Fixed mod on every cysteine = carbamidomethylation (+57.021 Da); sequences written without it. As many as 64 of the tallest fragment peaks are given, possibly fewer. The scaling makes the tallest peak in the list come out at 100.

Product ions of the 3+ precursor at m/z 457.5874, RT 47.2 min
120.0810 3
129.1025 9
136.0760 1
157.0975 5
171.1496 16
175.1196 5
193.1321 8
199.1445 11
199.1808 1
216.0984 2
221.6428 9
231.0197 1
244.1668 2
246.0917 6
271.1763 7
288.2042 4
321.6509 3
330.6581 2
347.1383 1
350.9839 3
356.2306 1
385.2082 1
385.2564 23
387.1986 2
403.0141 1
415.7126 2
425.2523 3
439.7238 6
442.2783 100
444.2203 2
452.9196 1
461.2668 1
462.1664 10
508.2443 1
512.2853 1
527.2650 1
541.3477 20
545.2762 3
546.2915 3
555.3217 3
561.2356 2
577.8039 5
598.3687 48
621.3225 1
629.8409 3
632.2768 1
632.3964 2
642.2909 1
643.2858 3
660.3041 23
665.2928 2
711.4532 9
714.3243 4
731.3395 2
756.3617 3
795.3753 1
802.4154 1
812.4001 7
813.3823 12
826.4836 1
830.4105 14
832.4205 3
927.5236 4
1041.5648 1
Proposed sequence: VVMNTDLGVGPIR
Match confidence: 0.99
Elemental formula: C59H103N17O18S | Precursor error: +1.2 ppm | Backbone bonds with an ion: 11 of 12 | Source protein: Trafficking protein particle complex subunit 1 (TRAPPC1, Q9Y5R8) | Protein's organism: Homo sapiens | Measured neutral mass: 1369.740 Da | Stretches of unproven order: none
Fragment annotation:
internal GV-CO 129.1025
internal GV 157.0975
a2 171.1496
y1 175.1196
y3 2+ 193.1321
b2 199.1445
internal NT 216.0984
y4 2+ 221.6428
internal MN 246.0917
y5 2+ 271.1763
y2 288.2042
internal MNT 347.1383
y7 2+ 356.2306
internal DLGV 385.2082
y3 385.2564
y4-NH3 425.2523
y4 442.2783
internal MNTD 462.1664
y10-H2O 2+ 512.2853
b5-H2O 527.2650
y5 541.3477
b5 545.2762
y11-H2O 2+ 577.8039
y6 598.3687
b6-H2O 642.2909
b6 660.3041
y7 711.4532
b7-NH3 756.3617
a8 802.4154
b8-H2O 812.4001
b8-NH3 813.3823
y8 826.4836
b8 830.4105
y9 927.5236
y10 1041.5648

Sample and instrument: Source organism: Homo sapiens. Digest: trypsin. The fragments were produced by HCD.